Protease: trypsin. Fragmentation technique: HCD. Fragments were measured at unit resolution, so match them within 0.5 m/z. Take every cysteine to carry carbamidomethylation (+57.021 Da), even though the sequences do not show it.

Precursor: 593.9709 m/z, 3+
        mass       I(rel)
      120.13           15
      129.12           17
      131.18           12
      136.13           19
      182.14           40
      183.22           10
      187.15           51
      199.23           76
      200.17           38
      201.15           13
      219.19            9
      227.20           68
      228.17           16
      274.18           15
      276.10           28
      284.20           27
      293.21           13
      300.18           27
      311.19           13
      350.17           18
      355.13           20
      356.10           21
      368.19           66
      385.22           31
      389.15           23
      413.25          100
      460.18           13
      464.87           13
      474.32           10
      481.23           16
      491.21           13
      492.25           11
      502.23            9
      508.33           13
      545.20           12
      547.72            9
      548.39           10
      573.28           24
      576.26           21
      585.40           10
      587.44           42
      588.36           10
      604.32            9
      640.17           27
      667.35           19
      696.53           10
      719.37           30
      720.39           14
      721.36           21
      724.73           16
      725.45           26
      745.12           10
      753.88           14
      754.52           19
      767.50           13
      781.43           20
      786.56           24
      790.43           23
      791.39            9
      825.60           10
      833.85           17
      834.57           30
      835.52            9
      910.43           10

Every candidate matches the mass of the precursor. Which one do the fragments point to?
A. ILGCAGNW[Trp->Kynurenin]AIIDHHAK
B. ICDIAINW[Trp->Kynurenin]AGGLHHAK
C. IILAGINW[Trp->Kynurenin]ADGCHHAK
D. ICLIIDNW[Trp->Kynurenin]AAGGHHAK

Candidate B. Matched ions (b and y): 9 for A, 16 for B, 6 for C and 6 for D.

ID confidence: fairly confident, 90%
What each peak is: 129.12 y1-H2O, 274.18 b2, 355.13 y3, 389.15 b3, 491.21 y9++, 492.25 y4, 502.23 b4, 547.72 y10++, 573.28 b5, 604.32 y11++, 640.17 y12++, 696.53 y13++, 719.37 y7, 720.39 y7 isotope, 753.88 y14++, 790.43 y8, 791.39 y8 isotope, 833.85 y15++